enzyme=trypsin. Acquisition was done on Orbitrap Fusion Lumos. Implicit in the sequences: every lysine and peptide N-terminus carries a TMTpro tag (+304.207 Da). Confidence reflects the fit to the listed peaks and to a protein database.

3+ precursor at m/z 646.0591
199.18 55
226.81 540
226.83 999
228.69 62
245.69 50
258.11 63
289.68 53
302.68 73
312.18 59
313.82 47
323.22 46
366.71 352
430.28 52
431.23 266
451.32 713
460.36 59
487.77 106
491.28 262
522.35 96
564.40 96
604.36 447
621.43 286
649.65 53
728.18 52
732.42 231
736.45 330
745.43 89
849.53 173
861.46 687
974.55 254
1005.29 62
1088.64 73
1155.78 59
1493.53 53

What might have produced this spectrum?
1) N[Deamidated]ALQELIIDGIK (95%)

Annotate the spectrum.
451.32: y(1)
564.40: y(2)
621.43: y(3)
736.45: y(4)
849.53: y(5)
491.28: b(2)
604.36: b(3)
732.42: b(4)
861.46: b(5)
974.55: b(6)
258.11: QE internal

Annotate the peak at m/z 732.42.
The peak at m/z 732.42 comes from b(4), that is, the first 4 residues (NALQ), charge 1+.

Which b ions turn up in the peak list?
b2, b3, b4, b5 and b6.